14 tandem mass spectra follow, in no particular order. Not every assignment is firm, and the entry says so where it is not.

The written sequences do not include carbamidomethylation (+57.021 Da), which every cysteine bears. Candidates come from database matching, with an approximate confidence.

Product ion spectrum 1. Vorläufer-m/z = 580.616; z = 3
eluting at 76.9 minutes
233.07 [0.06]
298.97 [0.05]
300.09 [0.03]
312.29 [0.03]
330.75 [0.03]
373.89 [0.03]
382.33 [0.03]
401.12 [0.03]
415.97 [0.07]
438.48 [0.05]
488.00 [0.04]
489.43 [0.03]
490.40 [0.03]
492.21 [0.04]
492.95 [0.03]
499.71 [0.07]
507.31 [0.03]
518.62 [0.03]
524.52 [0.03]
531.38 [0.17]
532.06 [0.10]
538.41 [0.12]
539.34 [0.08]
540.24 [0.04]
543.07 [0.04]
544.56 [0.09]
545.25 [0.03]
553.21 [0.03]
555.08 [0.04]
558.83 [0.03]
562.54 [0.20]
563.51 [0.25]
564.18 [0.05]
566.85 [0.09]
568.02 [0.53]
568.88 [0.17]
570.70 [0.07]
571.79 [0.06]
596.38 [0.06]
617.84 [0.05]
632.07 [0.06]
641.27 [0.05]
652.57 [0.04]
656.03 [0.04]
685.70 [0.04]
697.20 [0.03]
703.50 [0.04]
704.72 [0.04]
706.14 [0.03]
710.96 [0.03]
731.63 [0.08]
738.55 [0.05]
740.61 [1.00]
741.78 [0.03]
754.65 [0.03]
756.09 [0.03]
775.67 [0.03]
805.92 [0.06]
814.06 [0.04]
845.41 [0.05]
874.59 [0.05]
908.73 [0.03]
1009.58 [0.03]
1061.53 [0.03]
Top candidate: LFSERMAAACAAQGTR - likely, 75%
Annotation: 532.06 (y5), 740.61 (y14^2), 814.06 (y15^2)

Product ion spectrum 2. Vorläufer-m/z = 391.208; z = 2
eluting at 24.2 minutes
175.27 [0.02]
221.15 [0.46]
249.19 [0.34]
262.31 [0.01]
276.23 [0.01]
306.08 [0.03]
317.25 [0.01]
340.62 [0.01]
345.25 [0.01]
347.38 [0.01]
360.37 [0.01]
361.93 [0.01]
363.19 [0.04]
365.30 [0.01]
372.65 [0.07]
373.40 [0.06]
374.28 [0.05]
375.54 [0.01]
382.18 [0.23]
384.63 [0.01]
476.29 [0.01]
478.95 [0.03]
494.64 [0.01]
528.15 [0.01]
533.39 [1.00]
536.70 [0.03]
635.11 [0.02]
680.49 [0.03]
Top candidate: TFGLSEK - near certain, 99%
Annotation: 221.15 (a2), 249.19 (b2), 306.08 (b3), 363.19 (y3), 382.18 (prec-H2O^2), 533.39 (y5), 680.49 (y6)

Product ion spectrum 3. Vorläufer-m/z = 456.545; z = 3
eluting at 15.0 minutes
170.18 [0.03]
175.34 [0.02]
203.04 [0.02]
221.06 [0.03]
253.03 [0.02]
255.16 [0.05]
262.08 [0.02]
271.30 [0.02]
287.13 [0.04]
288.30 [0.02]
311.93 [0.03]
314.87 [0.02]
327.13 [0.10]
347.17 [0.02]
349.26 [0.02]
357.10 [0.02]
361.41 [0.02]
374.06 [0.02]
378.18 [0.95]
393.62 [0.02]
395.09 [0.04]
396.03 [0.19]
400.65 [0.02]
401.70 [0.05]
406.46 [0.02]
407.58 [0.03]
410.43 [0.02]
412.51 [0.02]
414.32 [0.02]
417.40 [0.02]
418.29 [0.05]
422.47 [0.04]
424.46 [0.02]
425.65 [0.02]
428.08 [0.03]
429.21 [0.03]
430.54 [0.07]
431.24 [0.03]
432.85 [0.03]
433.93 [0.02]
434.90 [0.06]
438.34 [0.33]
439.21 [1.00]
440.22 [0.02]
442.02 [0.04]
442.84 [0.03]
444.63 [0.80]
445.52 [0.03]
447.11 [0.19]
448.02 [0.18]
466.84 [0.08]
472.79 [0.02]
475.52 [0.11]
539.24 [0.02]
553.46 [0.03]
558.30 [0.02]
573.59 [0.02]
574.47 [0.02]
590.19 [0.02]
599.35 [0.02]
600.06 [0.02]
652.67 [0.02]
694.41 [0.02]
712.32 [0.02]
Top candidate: IASECGSSTGGVSR - very likely, 90%
Annotation: 361.41 (y3), 418.29 (y4), 438.34 (b9-H2O^2), 447.11 (b9^2), 475.52 (y5)

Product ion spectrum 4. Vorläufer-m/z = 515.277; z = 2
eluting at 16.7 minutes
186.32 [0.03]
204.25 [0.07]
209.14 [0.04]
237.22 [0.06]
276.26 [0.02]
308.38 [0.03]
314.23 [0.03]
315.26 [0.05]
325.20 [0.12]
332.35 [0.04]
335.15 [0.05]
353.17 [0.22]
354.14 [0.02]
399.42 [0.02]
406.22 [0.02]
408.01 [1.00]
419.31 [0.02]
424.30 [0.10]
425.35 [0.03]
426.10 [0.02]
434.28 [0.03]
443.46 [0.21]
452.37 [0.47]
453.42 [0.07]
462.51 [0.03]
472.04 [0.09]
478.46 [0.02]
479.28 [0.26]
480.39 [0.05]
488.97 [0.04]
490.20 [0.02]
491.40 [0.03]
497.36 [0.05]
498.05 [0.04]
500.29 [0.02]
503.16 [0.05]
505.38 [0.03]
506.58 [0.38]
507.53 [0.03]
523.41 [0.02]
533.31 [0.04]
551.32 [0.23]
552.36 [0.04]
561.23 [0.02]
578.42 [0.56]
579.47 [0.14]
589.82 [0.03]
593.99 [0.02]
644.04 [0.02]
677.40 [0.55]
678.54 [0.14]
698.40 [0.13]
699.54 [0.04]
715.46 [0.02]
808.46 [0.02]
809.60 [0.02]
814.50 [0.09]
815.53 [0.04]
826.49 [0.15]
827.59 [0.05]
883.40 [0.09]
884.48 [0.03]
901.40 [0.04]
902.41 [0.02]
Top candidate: SGAHVVFQGK - near certain, 99%
Annotation: 204.25 (y2), 314.23 (y3-H2O), 315.26 (y3-NH3), 325.20 (a4), 332.35 (y3), 335.15 (b4-H2O), 353.17 (b4), 354.14 (b4 M+1), 408.01 (y7^2), 424.30 (a5), 434.28 (b5-H2O), 443.46 (y8^2), 452.37 (b5), 453.42 (b5 M+1), 472.04 (y9^2), 479.28 (y4), 480.39 (y4 M+1), 506.58 (prec-H2O^2), 533.31 (b6-H2O), 551.32 (b6), 552.36 (b6 M+1), 561.23 (y5-NH3), 578.42 (y5), 579.47 (y5 M+1), 677.40 (y6), 678.54 (y6 M+1), 698.40 (b7), 699.54 (b7 M+1), 808.46 (b8-H2O), 814.50 (y7), 815.53 (y7 M+1), 826.49 (b8), 827.59 (b8 M+1), 883.40 (b9), 884.48 (b9 M+1)

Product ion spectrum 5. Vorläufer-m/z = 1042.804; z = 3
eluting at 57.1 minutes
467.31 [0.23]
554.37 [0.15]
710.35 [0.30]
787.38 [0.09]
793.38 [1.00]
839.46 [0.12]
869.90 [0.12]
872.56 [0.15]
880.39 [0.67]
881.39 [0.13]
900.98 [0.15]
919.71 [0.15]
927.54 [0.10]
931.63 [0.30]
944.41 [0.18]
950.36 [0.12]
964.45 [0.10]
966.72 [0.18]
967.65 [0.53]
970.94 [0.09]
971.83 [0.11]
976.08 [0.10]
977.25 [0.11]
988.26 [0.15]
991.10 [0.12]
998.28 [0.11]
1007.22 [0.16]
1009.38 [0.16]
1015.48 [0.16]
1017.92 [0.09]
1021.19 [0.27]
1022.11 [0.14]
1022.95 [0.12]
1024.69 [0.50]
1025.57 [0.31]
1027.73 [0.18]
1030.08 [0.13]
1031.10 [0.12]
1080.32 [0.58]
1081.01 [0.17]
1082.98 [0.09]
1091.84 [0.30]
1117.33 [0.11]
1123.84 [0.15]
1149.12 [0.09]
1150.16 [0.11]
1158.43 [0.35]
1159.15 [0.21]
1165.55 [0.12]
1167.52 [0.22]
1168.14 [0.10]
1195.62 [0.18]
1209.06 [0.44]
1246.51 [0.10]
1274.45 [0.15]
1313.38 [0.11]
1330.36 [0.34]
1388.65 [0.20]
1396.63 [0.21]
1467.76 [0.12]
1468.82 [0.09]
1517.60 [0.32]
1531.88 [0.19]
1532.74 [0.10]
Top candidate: APNAIGWSFTTQNEGPEMDISSPDFVCR - very likely, 90%
Annotation: 467.31 (b5), 710.35 (b7), 793.38 (y6), 869.90 (y15^2), 880.39 (y7), 881.39 (y7 M+1), 900.98 (b17^2), 944.41 (b9), 950.36 (y8-NH3), 966.72 (b18^2), 967.65 (y8), 991.10 (y17^2), 1080.32 (y9 or b20^2), 1091.84 (y19^2), 1158.43 (b22-H2O^2), 1165.55 (y20^2), 1167.52 (b22^2), 1195.62 (y10), 1209.06 (y21^2), 1274.45 (b12), 1330.36 (y23^2), 1388.65 (b13), 1396.63 (b26^2), 1467.76 (b27-H2O^2), 1517.60 (b14)

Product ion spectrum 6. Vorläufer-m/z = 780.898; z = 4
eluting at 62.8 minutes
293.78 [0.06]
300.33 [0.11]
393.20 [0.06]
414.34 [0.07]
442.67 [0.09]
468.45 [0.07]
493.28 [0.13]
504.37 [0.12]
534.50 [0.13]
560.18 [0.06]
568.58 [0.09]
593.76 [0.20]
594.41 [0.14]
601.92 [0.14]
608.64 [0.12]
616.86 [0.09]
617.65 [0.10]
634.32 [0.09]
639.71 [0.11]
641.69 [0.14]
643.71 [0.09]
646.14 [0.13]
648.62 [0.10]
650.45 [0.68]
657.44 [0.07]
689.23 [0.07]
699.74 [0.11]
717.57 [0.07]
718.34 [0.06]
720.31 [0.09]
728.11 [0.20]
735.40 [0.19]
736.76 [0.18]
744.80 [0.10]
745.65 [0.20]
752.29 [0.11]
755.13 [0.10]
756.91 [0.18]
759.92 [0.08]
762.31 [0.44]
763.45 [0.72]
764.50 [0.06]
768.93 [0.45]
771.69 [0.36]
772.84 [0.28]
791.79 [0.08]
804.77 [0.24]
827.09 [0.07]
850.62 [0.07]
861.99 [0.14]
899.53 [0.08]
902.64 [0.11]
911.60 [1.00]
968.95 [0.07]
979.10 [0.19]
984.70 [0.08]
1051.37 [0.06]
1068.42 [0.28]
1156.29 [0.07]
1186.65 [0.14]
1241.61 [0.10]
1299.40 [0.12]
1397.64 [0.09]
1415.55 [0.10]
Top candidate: AAVDKFDYYIIPVLNPDGFVYTQTTNR - toss-up, 60%
Annotation: 593.76 (b10^2 or y10^2), 650.45 (b11^2), 699.74 (y12^2), 720.31 (y6), 756.91 (y13^2), 861.99 (b15^2), 911.60 (y16^2), 1186.65 (y10 or b10)

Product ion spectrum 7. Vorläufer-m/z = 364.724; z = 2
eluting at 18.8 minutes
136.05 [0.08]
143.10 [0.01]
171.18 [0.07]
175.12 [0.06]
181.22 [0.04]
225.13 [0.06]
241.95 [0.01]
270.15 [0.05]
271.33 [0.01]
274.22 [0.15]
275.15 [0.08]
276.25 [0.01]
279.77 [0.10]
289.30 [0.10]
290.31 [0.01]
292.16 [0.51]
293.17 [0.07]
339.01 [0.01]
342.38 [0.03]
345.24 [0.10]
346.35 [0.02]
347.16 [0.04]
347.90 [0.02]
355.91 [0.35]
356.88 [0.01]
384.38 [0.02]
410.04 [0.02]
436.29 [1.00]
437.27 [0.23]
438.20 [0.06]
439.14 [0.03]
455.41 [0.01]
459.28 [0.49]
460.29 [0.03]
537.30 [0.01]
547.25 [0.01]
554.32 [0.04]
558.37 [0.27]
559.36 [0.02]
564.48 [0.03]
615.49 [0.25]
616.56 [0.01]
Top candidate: LGVNAVR - near certain, 99%
Annotation: 171.18 (b2), 175.12 (y1), 270.15 (b3), 274.22 (y2), 279.77 (y5^2), 345.24 (y3), 355.91 (prec-H2O^2), 384.38 (b4), 459.28 (y4), 460.29 (y4 M+1), 554.32 (b6), 558.37 (y5), 559.36 (y5 M+1), 615.49 (y6), 616.56 (y6 M+1)

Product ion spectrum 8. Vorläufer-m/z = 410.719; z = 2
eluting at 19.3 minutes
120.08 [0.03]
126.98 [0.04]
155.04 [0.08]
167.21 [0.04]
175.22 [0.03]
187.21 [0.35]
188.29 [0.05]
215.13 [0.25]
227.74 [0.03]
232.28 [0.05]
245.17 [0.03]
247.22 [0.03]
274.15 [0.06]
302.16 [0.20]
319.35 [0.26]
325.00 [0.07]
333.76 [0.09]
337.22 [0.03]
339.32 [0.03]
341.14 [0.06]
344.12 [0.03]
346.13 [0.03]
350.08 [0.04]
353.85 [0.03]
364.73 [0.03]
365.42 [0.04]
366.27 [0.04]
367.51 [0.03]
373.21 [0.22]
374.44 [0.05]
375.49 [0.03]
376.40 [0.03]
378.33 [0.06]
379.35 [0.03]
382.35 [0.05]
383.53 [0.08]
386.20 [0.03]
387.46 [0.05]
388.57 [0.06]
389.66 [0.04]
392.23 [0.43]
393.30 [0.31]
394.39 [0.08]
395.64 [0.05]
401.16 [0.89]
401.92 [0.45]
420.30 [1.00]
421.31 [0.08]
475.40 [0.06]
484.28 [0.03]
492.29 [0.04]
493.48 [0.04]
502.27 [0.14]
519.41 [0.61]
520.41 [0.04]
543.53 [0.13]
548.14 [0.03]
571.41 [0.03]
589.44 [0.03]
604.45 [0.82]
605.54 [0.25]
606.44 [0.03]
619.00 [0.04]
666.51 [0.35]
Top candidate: GPFVTSGR - near certain, 99%
Annotation: 120.08 (imm F), 155.04 (b2), 175.22 (y1), 215.13 (y2-NH3), 232.28 (y2), 274.15 (a3), 302.16 (b3), 319.35 (y3), 333.76 (y6^2), 373.21 (y7-H2O^2 or a4), 401.16 (b4), 420.30 (y4), 421.31 (y4 M+1), 484.28 (b5-H2O), 502.27 (b5), 519.41 (y5), 520.41 (y5 M+1), 571.41 (b6-H2O), 589.44 (b6), 666.51 (y6)

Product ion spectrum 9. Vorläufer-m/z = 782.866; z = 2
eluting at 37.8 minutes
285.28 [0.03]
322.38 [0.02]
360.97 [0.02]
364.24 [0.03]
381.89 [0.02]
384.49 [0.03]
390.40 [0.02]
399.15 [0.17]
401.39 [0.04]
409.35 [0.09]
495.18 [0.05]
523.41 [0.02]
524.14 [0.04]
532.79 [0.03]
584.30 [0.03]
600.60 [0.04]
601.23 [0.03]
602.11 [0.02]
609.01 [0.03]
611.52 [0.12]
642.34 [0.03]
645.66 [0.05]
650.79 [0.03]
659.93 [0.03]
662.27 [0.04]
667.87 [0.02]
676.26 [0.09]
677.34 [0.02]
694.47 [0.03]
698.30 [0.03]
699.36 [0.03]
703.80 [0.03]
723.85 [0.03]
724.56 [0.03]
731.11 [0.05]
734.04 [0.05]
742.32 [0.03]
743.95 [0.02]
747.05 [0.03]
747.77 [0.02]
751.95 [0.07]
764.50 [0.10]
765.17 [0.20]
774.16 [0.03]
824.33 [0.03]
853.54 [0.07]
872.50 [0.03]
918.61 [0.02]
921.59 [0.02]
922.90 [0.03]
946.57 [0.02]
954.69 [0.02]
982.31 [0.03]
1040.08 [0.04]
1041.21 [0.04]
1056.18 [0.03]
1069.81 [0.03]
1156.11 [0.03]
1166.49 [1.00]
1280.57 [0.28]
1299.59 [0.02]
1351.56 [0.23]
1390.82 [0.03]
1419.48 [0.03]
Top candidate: NVANPSEELSDSFR - near certain, 99%
Annotation: 285.28 (b3), 399.15 (b4), 409.35 (y3), 524.14 (y4), 611.52 (y5), 676.26 (y12^2), 824.33 (b8-NH3), 982.31 (y8), 1166.49 (y10), 1280.57 (y11), 1351.56 (y12)

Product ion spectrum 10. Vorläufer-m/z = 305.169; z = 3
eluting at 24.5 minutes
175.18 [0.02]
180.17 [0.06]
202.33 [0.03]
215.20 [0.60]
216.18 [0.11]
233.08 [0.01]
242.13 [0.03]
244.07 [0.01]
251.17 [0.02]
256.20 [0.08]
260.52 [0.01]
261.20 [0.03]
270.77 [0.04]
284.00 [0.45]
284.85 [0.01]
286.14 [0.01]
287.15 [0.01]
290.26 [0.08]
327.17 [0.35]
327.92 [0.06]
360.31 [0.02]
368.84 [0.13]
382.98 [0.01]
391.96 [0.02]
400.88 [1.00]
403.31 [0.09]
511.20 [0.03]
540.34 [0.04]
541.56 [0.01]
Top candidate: IM[Oxidation]IHLDR - near certain, 99%
Annotation: 202.33 (y3^2), 256.20 (b4^2), 261.20 (b2), 270.77 (y4^2), 290.26 (y2), 327.17 (y5^2), 400.88 (y6^2), 403.31 (y3), 511.20 (b4), 540.34 (y4)

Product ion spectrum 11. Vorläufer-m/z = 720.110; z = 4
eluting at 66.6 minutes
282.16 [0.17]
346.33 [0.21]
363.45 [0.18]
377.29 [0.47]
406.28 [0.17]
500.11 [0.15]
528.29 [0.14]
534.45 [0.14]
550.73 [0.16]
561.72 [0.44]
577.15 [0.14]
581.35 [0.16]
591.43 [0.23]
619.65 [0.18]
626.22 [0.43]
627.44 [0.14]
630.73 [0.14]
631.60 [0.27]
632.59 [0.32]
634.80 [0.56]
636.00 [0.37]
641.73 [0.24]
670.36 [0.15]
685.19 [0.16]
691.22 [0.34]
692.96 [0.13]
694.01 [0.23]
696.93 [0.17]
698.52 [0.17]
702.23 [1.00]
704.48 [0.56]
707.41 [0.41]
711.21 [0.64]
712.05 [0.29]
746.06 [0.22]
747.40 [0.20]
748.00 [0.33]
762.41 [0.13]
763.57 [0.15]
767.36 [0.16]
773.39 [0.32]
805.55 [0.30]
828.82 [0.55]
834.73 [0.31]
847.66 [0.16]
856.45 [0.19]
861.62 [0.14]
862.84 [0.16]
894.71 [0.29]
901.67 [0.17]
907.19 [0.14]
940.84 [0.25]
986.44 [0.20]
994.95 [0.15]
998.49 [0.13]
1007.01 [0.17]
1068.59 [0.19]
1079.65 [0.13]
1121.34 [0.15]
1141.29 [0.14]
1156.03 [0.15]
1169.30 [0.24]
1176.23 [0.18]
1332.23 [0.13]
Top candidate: YFAANDLGTDTVLLLDSAADSYAITTR - very likely, 90%
Annotation: 377.29 (y3), 406.28 (y7^2), 691.22 (b13^2), 748.00 (b14^2), 805.55 (y15^2), 1068.59 (y10 or b10), 1156.03 (y22^2)

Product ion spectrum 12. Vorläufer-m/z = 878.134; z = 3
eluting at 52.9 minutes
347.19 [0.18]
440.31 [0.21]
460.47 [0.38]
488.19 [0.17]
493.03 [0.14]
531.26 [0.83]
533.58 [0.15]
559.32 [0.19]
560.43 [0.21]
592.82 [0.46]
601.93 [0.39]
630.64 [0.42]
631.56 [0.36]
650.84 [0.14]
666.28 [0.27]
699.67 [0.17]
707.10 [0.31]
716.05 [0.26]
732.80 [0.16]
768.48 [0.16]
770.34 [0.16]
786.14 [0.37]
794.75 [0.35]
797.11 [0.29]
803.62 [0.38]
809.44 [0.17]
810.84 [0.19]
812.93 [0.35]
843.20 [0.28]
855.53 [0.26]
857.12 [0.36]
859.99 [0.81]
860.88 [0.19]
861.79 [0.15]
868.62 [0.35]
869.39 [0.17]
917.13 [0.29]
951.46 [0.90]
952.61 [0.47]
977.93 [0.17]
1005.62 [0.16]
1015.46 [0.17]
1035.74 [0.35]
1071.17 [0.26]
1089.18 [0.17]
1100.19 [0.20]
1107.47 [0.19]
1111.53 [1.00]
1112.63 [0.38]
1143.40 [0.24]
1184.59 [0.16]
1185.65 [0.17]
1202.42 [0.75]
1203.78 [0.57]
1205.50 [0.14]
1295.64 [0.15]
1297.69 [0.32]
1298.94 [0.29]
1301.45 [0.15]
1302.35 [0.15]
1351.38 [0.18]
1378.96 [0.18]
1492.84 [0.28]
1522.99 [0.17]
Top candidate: KTCDSITLNNIAVPAGTTLDLSSLK - very likely, 90%
Annotation: 347.19 (y3), 460.47 (b8^2), 488.19 (b4-NH3), 601.93 (y12^2), 666.28 (b12^2), 707.10 (b13-H2O^2), 716.05 (b13^2), 1015.46 (b9-H2O), 1100.19 (b21^2), 1143.40 (b22^2), 1185.65 (y12-NH3), 1202.42 (y23^2)

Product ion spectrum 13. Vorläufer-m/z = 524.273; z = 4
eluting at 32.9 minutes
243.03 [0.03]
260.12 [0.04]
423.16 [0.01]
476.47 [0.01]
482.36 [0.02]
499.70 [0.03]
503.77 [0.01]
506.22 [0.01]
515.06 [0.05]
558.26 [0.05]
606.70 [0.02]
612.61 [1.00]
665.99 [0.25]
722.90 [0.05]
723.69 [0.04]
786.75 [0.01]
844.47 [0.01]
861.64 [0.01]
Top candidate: VCYVKPSCVGKDDAAAILK - near certain, 99%
Annotation: 423.16 (b3), 558.26 (y16^3), 612.61 (y17^3 or b17^3), 665.99 (y18^3 or y13-NH3^2), 722.90 (y14^2)

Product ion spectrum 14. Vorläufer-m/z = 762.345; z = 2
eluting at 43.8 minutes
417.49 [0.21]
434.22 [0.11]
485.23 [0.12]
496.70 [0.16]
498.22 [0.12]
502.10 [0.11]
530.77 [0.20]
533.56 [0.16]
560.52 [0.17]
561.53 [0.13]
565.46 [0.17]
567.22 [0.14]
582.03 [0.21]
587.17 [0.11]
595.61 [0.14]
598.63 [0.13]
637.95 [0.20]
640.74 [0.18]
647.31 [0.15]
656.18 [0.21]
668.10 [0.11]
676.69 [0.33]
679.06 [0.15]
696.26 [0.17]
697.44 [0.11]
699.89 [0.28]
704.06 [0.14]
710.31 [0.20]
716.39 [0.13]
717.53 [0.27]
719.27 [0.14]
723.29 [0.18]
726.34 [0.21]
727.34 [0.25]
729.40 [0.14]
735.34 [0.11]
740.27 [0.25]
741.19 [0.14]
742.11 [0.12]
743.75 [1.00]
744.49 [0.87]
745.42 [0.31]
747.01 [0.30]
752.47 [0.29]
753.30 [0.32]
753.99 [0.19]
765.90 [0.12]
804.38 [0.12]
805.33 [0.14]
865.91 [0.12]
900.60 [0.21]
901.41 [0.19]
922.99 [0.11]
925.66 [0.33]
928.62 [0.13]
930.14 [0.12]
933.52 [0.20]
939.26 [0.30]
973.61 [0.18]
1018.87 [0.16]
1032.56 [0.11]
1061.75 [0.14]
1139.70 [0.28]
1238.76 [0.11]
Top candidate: VWVDVGDDCFSPK - very likely, 90%
Annotation: 656.18 (b6), 925.66 (y8)

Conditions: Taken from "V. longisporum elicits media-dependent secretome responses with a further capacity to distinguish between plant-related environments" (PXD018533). The biological material was derived from Verticillium longisporum. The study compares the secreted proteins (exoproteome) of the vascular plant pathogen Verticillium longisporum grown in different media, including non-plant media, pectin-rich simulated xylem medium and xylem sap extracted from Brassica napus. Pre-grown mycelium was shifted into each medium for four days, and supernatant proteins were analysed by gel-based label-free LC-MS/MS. Sample conditions: strain: Vl43; material: culture supernatant (exoproteome); medium: simulated xylem medium; time: 4 days in test medium after 4 days pre-culture. The proteins underwent trypsin digestion. How were the spectra acquired? On LTQ Orbitrap Velos, using CID. Fragments were measured at unit resolution, so match them within 0.5 m/z.